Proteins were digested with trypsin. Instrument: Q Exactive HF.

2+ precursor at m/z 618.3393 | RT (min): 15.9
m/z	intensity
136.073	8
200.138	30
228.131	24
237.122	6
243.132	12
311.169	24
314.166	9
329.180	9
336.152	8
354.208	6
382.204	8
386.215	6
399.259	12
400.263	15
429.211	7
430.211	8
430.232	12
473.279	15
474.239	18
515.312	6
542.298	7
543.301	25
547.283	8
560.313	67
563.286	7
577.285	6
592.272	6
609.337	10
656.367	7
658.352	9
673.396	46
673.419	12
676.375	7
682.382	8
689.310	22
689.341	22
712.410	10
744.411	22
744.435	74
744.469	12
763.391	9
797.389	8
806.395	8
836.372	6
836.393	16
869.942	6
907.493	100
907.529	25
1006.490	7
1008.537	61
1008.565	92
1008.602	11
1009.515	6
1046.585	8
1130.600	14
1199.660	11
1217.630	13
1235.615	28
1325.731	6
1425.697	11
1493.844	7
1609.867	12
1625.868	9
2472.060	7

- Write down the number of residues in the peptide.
  The peptide has 11 residues.

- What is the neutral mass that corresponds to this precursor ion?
  1234.664 Da, i.e. (m/z − 1.00728) × 2.

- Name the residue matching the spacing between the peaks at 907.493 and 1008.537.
  For a gap of 101.044, the match is threonine (T), with residue mass 101.048.

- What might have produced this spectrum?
  NLTYALSGQLR - 0.99

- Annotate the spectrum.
  - 473.279: y4
- 560.313: y5
- 673.396: y6
- 744.435: y7
- 907.493: y8
- 1008.537: y9
- 228.131: b2
- 329.180: b3
- 563.286: b5
- 676.375: b6
- 763.391: b7
- 542.298: y5-H2O
- 656.367: y6-NH3
- 311.169: b3-H2O
- 474.239: b4-H2O
- 658.352: b6-H2O
- 200.138: a2
- 609.337: precursor-H2O^2+
- 336.152: internal TYA
- 136.073: imm. Y